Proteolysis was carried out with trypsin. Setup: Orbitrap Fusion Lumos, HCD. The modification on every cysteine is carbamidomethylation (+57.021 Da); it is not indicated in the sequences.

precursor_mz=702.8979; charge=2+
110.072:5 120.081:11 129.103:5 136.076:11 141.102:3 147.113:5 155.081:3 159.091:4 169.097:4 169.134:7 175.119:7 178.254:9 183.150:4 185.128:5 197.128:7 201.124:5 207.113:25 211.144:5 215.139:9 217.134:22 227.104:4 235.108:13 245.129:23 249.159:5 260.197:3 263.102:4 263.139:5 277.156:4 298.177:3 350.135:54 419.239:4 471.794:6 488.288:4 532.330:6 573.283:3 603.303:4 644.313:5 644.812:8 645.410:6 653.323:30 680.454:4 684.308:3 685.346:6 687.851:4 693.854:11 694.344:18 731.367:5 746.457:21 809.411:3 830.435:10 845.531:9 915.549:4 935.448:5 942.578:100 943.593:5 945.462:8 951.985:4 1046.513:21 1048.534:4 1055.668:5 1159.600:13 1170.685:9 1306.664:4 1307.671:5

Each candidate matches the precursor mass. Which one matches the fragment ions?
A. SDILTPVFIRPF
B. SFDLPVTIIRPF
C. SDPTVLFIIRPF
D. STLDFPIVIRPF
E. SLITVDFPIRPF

SFDLPVTIIRPF, listed as B.

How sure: very high
Labelled peaks: 263.139 (y2), 419.239 (y3), 532.330 (y4), 645.410 (y5), 746.457 (y6), 845.531 (y7), 942.578 (y8), 471.794 (y8++), 1055.668 (y9), 1170.685 (y10), 235.108 (b2), 350.135 (b3), 245.129 (y2-H2O), 207.113 (a2), 169.134 (internal-PV-CO), 183.150 (internal-LP-CO), 197.128 (internal-PV), 201.124 (internal-VT), 211.144 (internal-LP), 215.139 (internal-TI), 263.102 (internal-FD), 298.177 (internal-PVT), 120.081 (imm(F))